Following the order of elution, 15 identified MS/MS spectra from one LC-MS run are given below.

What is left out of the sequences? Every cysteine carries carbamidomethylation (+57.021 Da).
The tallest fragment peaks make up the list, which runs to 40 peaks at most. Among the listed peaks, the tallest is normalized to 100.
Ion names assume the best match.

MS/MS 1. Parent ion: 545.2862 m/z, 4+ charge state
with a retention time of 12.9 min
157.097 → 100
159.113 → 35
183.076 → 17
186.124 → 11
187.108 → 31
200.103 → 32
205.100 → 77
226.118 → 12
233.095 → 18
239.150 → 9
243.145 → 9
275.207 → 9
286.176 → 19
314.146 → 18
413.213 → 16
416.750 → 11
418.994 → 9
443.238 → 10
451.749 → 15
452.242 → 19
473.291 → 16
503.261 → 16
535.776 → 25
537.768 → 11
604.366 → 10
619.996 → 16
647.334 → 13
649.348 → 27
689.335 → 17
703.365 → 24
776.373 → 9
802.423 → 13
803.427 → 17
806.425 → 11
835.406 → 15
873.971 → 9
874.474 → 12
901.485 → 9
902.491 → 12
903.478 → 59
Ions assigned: {"205.10": "a2+", "233.10": "b2+", "275.21": "y2+", "314.15": "int. AQN", "413.21": "int. AQNV", "443.24": "y8-H2O++", "452.24": "y8++", "503.26": "int. KPYN", "604.37": "y5+", "649.35": "y17+++", "703.37": "y12++", "806.43": "y7+", "873.97": "y15++", "874.47": "y15++ M+1", "903.48": "y8+"}
Peptide candidates:
  TMAQNVKPYNKPSDSEIKK (90%)
Modified residues: none
Order not fixed by the main ion series: T1-M2, A3-Q4, N5-K7, P8-K11, S13-D14, S15-I17

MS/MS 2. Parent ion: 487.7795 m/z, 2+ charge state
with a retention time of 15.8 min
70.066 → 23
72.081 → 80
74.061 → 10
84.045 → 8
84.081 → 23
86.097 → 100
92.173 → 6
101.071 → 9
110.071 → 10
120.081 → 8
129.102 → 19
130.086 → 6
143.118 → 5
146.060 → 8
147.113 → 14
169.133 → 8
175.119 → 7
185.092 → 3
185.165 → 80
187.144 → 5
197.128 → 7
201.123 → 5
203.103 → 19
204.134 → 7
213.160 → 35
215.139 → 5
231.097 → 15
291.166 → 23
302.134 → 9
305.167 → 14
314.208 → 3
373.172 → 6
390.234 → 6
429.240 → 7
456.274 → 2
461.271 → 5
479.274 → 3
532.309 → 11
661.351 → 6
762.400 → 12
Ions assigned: {"72.08": "immonium V", "74.06": "immonium T", "84.05": "immonium E-H2O", "84.08": "immonium K-NH3", "86.10": "immonium L/I", "129.10": "y1-H2O+", "130.09": "y1-NH3+", "147.11": "y1+", "185.17": "a2+", "187.14": "int. LT-CO", "197.13": "int. LT-H2O", "203.10": "int. TE-CO", "204.13": "y2+", "213.16": "b2+", "215.14": "int. LT", "231.10": "int. TE", "291.17": "y3+", "302.13": "int. TEA", "314.21": "b3+", "373.17": "int. TEAA", "390.23": "y4+", "429.24": "y9-H2O++", "461.27": "y5+", "532.31": "y6+", "661.35": "y7+", "762.40": "y8+"}
Peptide candidates:
  VLTEAAVSGK (99%)
Modified residues: none
Order not fixed by the main ion series: V1-L2

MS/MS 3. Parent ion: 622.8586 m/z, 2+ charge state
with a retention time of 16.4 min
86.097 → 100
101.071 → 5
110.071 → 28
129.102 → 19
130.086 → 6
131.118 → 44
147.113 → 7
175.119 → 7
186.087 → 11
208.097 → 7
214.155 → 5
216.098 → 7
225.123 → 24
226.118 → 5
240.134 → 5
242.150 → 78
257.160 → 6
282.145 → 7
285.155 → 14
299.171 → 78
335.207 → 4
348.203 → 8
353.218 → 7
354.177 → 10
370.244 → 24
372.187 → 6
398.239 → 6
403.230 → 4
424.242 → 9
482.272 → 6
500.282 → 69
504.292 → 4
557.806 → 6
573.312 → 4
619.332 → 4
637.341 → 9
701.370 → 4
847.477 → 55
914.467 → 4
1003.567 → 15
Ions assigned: {"86.10": "immonium L/I", "101.07": "immonium Q", "110.07": "immonium H", "129.10": "y1-H2O+", "130.09": "y1-NH3+", "147.11": "y1+", "186.09": "int. QG", "214.16": "a2+", "225.12": "b2-NH3+", "226.12": "int. PGA", "242.15": "b2+", "257.16": "y2-H2O+", "282.15": "b3-NH3+", "285.16": "int. QGV", "299.17": "b3+", "348.20": "int. PLH", "354.18": "int. PGAQ", "370.24": "a4+", "398.24": "b4+", "403.23": "y4+", "424.24": "y8++", "500.28": "y5+", "557.81": "y11-NH3++", "573.31": "int. PLHPGA", "637.34": "y6+", "847.48": "y8+", "1003.57": "y10+"}
Peptide candidates:
  LQGVPLHPGAQK (99%)
Modified residues: none
Order not fixed by the main ion series: L1-Q2, P5-L6, G9-Q11

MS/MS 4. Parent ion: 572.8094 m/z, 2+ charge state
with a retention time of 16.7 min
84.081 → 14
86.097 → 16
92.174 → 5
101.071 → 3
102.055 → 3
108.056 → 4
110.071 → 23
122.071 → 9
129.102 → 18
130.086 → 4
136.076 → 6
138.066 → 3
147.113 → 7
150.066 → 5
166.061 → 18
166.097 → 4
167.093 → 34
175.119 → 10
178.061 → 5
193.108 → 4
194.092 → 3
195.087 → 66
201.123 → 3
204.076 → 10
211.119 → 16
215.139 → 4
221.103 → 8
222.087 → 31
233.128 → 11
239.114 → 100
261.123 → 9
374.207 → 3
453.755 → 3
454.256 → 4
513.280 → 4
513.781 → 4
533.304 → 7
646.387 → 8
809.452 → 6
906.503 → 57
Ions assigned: {"86.10": "immonium L/I", "110.07": "immonium H", "136.08": "immonium Y", "175.12": "y1+", "201.12": "int. IS", "211.12": "a2+", "221.10": "b2-H2O+", "233.13": "int. PY-CO", "239.11": "b2+", "261.12": "int. PY", "374.21": "int. PYI", "453.76": "y8++", "513.28": "y9-H2O++", "513.78": "y9-H2O++ M+1", "533.30": "y5+", "646.39": "y6+", "809.45": "y7+", "906.50": "y8+"}
Peptide candidates:
  THPYISTGLR (99%)
Modified residues: none
Order not fixed by the main ion series: T1-H2, S6-L9

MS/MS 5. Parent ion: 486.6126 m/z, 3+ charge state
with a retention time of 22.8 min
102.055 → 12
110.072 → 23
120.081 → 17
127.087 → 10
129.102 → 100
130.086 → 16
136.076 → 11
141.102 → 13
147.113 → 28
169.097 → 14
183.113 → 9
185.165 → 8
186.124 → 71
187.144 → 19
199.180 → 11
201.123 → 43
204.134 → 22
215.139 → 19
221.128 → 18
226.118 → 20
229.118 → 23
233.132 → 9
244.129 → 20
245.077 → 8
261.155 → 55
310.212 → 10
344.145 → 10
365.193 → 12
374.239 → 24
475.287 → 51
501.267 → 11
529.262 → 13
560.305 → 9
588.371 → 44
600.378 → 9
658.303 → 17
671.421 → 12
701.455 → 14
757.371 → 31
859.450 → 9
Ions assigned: {"102.06": "immonium E", "129.10": "y1-H2O+", "130.09": "y1-NH3+", "147.11": "y1+", "186.12": "int. GK", "187.14": "int. IT-CO", "201.12": "a2+", "215.14": "int. IT", "229.12": "b2+", "244.13": "y2-NH3+", "245.08": "int. DE", "261.16": "y2+", "344.15": "int. DEV", "374.24": "y3+", "475.29": "y4+", "501.27": "a5+", "529.26": "b5+", "588.37": "y5+", "658.30": "b6+", "701.46": "y6+", "757.37": "b7+"}
Peptide candidates:
  VEGKDEVIITLNK (99%)
Modified residues: none
Order not fixed by the main ion series: V1-E2, G3-D5

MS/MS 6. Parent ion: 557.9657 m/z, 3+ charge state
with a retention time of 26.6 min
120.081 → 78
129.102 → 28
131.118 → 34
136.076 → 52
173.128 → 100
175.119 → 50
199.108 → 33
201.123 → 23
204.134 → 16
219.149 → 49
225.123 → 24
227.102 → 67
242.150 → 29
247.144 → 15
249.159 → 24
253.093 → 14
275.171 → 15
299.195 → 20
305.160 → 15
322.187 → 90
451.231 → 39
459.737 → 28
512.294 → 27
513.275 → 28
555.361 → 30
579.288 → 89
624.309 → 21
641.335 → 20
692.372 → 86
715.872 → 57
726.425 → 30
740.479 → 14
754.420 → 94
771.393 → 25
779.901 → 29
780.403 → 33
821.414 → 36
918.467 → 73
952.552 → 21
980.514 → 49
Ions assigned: {"120.08": "immonium F", "175.12": "y1+", "199.11": "int. EP-CO", "225.12": "b2-NH3+", "227.10": "int. EP", "242.15": "b2+", "305.16": "y2-NH3+", "322.19": "y2+", "451.23": "y3+", "459.74": "y7++", "512.29": "b4+", "513.28": "int. NRLE", "579.29": "y4+", "692.37": "y5+", "715.87": "y11++", "726.43": "a6+", "754.42": "b6+", "771.39": "y12-NH3++", "779.90": "y12++", "780.40": "y12++ M+1", "821.41": "y6+", "918.47": "y7+", "980.51": "b8+"}
Peptide candidates:
  LQNRLEPEIQEFR (98%)
Modified residues: none
Order not fixed by the main ion series: N3-R4, L5-E6

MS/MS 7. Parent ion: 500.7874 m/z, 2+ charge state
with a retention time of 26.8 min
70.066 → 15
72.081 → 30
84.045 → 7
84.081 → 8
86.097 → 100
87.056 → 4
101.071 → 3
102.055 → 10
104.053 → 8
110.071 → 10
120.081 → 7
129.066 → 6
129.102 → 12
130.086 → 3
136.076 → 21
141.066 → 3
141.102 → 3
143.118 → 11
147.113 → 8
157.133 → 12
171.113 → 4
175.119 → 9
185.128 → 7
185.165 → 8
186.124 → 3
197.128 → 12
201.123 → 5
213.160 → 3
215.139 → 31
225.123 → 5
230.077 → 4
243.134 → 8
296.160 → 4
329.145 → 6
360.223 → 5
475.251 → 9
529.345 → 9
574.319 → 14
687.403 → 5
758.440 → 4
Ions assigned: {"72.08": "immonium V", "84.05": "immonium E-H2O", "84.08": "immonium K-NH3", "86.10": "immonium L/I", "87.06": "immonium N", "102.06": "a1+", "129.10": "y1-H2O+", "130.09": "y1-NH3+", "147.11": "y1+", "157.13": "int. LA-CO", "185.13": "int. LA", "185.17": "int. LV-CO", "213.16": "int. LV", "215.14": "a2+", "225.12": "b2-H2O+", "230.08": "int. DN", "243.13": "b2+", "296.16": "b3-H2O+", "329.15": "int. VDN", "360.22": "y3+", "475.25": "y4+", "574.32": "y5+", "687.40": "y6+", "758.44": "y7+"}
Peptide candidates:
  ELALVDNVK (99%)
Modified residues: none
Order not fixed by the main ion series: E1-L2, N7-V8

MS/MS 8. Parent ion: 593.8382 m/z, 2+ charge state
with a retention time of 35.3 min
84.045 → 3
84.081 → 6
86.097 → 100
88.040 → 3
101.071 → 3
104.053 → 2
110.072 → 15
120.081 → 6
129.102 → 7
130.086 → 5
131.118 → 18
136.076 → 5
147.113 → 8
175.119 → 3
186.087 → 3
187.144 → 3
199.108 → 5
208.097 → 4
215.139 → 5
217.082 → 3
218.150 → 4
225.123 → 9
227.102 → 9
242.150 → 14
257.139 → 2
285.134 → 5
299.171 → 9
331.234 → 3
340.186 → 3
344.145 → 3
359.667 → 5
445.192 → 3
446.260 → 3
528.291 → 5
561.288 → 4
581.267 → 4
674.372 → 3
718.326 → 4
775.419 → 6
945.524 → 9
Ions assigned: {"84.05": "immonium Q-NH3", "84.08": "immonium K-NH3", "86.10": "immonium L/I", "88.04": "immonium D", "101.07": "immonium Q", "129.10": "y1-H2O+", "130.09": "y1-NH3+", "147.11": "y1+", "186.09": "int. QG", "187.14": "int. LT-CO", "215.14": "int. LT", "218.15": "y2+", "225.12": "b2-NH3+", "242.15": "b2+", "299.17": "b3+", "331.23": "y3+", "344.15": "int. IDD", "445.19": "int. TIDD", "446.26": "y4+", "528.29": "y10-H2O++", "561.29": "y5+", "674.37": "y6+", "775.42": "y7+", "945.52": "y9+"}
Peptide candidates:
  IQGLTIDDIAK (99%)
Modified residues: none
Order not fixed by the main ion series: I1-Q2

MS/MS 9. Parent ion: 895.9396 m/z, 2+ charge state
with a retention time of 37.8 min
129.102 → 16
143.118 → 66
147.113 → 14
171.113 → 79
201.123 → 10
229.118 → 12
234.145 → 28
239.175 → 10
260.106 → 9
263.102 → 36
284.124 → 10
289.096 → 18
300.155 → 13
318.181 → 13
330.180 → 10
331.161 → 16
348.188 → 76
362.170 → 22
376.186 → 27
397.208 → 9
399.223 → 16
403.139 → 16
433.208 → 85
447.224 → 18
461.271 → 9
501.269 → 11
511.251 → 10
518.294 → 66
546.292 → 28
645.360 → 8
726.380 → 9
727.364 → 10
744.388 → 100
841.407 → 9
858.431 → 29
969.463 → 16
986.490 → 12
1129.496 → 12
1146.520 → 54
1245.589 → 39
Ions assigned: {"129.10": "y1-H2O+", "143.12": "a2+", "147.11": "y1+", "171.11": "b2+", "201.12": "int. DI-CO", "229.12": "int. DI", "234.15": "y2+", "260.11": "int. VC", "263.10": "int. FD", "284.12": "int. PEG", "289.10": "int. CQ", "300.16": "int. EGI", "318.18": "b3+", "330.18": "y3-H2O+", "331.16": "y3-NH3+", "348.19": "y3+", "362.17": "int. VFD", "376.19": "int. FDI", "397.21": "int. PEGI", "403.14": "int. CQN", "433.21": "b4+", "461.27": "y4+", "501.27": "y5-NH3+", "511.25": "int. PEGIN", "518.29": "y5+", "546.29": "b5+", "645.36": "b6+", "726.38": "y7-H2O+", "727.36": "y7-NH3+", "744.39": "y7+", "841.41": "y8-NH3+", "858.43": "y8+", "969.46": "y9-NH3+", "986.49": "y9+", "1129.50": "y10-NH3+", "1146.52": "y10+", "1245.59": "y11+"}
Peptide candidates:
  AVFDIVCQNPEGINSK (99%)
Modified residues: only the fixed ones
Order not fixed by the main ion series: A1-V2, P10-E11

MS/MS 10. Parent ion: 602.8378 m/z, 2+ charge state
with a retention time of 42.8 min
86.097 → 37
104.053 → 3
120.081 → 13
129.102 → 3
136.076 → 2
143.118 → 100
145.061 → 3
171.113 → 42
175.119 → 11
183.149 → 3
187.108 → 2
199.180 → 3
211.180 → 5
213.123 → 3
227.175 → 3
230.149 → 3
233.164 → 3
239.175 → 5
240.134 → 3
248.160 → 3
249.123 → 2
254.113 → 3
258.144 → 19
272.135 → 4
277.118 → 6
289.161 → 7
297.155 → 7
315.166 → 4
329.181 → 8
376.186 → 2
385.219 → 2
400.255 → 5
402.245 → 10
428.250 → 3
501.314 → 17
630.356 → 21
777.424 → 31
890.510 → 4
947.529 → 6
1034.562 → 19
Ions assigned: {"86.10": "immonium L/I", "120.08": "immonium F", "143.12": "a2+", "145.06": "int. SG", "171.11": "b2+", "175.12": "y1+", "187.11": "int. VS", "230.15": "a3+", "240.13": "b3-H2O+", "249.12": "int. FE-CO", "258.14": "b3+", "272.14": "y2-NH3+", "277.12": "int. FE", "289.16": "y2+", "297.16": "b4-H2O+", "315.17": "b4+", "376.19": "int. FEV", "385.22": "y3-NH3+", "400.26": "a5+", "402.25": "y3+", "428.25": "b5+", "501.31": "y4+", "630.36": "y5+", "777.42": "y6+", "890.51": "y7+", "947.53": "y8+", "1034.56": "y9+"}
Peptide candidates:
  AVSGLFEVLNR (99%)
Modified residues: none
Order not fixed by the main ion series: A1-V2

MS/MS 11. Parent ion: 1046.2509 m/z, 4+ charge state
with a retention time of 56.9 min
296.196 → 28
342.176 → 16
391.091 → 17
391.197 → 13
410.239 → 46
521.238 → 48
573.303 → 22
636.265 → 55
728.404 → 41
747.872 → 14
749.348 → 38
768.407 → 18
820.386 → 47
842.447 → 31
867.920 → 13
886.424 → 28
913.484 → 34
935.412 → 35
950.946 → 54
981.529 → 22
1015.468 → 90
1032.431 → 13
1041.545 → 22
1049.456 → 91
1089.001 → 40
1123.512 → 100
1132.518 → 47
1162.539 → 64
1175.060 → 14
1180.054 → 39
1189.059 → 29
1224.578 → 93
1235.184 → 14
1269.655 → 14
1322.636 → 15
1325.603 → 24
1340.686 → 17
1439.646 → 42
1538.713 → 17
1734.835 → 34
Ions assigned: {"296.20": "int. PVV", "391.09": "int. DCD", "391.20": "int. NYL", "410.24": "int. PVVN", "521.24": "y4+", "573.30": "int. PVVNY", "636.27": "y5+", "747.87": "b14++", "749.35": "y6+", "768.41": "b7+", "820.39": "y7+", "867.92": "y15++", "886.42": "b16++", "935.41": "y8+", "950.95": "b17++", "981.53": "b9+", "1015.47": "b18++", "1032.43": "y9-NH3+", "1049.46": "y9+", "1089.00": "b19++", "1123.51": "b20-H2O++", "1132.52": "b20++", "1162.54": "y10+", "1180.05": "b21-H2O++", "1189.06": "b21++", "1224.58": "b22++", "1322.64": "b24++", "1325.60": "y11+", "1439.65": "y12+", "1538.71": "y13+", "1734.84": "y15+"}
Peptide candidates:
  VMVTSHLGRPTEGEYNEEFSLAPVVNYLNDALDCDVK (99%)
Modified residues: only the fixed ones
Order not fixed by the main ion series: V1-L7, G8-R9, P10-E14, Y15-N16, P23-V24, C34-K37

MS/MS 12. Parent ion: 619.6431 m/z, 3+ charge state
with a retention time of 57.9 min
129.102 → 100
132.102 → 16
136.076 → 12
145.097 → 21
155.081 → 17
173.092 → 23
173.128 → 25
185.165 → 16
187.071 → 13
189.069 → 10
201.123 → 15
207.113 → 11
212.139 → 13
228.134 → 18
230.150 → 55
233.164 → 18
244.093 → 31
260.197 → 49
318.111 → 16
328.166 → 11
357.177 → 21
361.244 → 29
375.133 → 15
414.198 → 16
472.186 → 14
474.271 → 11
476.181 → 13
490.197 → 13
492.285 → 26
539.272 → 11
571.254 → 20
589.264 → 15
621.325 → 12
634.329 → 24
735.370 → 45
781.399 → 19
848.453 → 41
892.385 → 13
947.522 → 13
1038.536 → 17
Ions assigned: {"132.10": "y1+", "145.10": "a2+", "155.08": "b2-H2O+", "173.09": "b2+", "187.07": "int. EG", "189.07": "int. GM", "212.14": "int. TK-H2O", "228.13": "int. LN", "230.15": "int. TK", "244.09": "int. NE", "260.20": "y2+", "318.11": "int. EGM", "357.18": "int. LNE", "361.24": "y3+", "375.13": "int. NEM", "472.19": "b5-H2O+", "474.27": "y4-H2O+", "476.18": "int. NEMT", "490.20": "b5+", "492.29": "y4+", "571.25": "b6-H2O+", "589.26": "b6+", "621.33": "y5+", "735.37": "y6+", "848.45": "y7+", "892.39": "b9-H2O+", "947.52": "y8+"}
Peptide candidates:
  ATEGMVSSFVLNEMTKL (99%)
Modified residues: none
Order not fixed by the main ion series: A1-T2, E3-M5, S7-F9

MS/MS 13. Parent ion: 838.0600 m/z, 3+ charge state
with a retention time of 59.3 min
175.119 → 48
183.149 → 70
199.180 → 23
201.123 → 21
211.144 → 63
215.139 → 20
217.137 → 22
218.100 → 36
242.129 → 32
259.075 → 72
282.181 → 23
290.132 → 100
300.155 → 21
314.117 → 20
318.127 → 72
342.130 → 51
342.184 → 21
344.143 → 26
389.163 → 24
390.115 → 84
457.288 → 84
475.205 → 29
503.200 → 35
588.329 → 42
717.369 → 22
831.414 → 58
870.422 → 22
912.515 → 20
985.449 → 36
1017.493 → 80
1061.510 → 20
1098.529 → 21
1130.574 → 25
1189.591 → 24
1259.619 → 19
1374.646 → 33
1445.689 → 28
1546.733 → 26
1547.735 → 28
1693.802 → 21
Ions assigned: {"259.08": "b2+", "390.12": "b3+", "475.21": "a4+", "503.20": "b4+", "870.42": "y8+", "985.45": "y9+", "1098.53": "y10+"}
Peptide candidates:
  [Gln->pyro-Glu]-QM[Oxidation]MIESGIAPEDLLDTM[Oxidation]SSTTVK (85%)
Modified residues: cyclisation to pyroglutamate on the N-terminus, oxidation on M2 and oxidation on M17
Order not fixed by the main ion series: Q1-M2, E5-L13, T16-K23

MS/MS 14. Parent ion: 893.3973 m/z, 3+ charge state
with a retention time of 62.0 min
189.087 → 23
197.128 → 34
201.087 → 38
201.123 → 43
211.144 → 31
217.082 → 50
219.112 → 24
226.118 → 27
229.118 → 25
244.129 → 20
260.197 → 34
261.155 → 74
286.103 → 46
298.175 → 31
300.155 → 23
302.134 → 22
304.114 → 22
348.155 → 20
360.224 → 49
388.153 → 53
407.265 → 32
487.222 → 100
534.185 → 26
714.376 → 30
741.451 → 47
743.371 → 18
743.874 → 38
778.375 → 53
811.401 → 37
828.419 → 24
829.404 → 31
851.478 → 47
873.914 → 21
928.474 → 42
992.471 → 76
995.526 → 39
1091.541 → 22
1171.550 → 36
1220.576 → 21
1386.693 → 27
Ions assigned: {"189.09": "a2+", "217.08": "b2+", "244.13": "y2-NH3+", "261.16": "y2+", "286.10": "b3-H2O+", "300.16": "int. AEV", "302.13": "int. SVD", "304.11": "b3+", "348.16": "int. FAE", "360.22": "y3+", "714.38": "y7-CH4SO+", "778.38": "y7+", "829.40": "y8-CH4SO+", "928.47": "y9-CH4SO+", "992.47": "y9+", "1091.54": "y10+", "1220.58": "y11+"}
Peptide candidates:
  SESVDGWGYCVFAEVVDGM[Oxidation]DVVNK (90%)
Modified residues: oxidation on M19
Order not fixed by the main ion series: S1-E2, V4-A13, V16-D17, G18-V21, N23-K24

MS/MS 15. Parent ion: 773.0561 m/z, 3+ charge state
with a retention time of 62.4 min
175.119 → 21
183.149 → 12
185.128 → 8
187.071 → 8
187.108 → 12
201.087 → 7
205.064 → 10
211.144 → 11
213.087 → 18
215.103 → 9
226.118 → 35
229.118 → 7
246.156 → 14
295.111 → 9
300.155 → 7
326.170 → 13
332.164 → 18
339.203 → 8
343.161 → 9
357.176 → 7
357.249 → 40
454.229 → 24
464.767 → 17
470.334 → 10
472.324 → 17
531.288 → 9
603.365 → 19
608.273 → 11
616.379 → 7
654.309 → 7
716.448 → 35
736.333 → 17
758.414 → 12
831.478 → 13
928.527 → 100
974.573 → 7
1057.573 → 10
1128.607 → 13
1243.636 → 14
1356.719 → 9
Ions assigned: {"175.12": "y1+", "185.13": "b2+", "187.07": "int. DA", "201.09": "int. AE", "213.09": "int. PD", "226.12": "int. QP", "229.12": "int. LD", "295.11": "int. M[Oxidation]F", "300.16": "int. LDA", "326.17": "int. PDL", "332.16": "b3+", "339.20": "int. PQL", "357.18": "int. QLD", "454.23": "int. PQLD", "464.77": "y8++", "472.32": "y4+", "603.37": "y5+", "608.27": "b5+", "654.31": "int. PQLDAE", "716.45": "y6+", "736.33": "b6+", "831.48": "y7+", "928.53": "y8+", "1057.57": "y9+", "1128.61": "y10+", "1243.64": "y11+", "1356.72": "y12+"}
Peptide candidates:
  ALM[Oxidation]FEQPQLDAEPDLMALIR (99%)
Modified residues: oxidation on M3
Order not fixed by the main ion series: A1-L2, F4-E5, P7-Q8, A17-I19

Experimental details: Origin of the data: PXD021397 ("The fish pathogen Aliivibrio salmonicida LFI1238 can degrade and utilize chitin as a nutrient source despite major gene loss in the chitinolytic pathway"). organism=Aliivibrio salmonicida LFI1238. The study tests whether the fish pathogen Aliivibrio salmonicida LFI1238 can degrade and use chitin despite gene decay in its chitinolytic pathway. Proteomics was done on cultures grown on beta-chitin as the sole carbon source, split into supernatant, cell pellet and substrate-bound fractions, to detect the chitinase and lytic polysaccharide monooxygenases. The sample: strain: LFI1238; medium: minimal medium with 1% beta-chitin as sole carbon source; time: mid-exponential phase. Proteolysis was carried out with trypsin. Data were collected with HCD fragmentation on Q Exactive.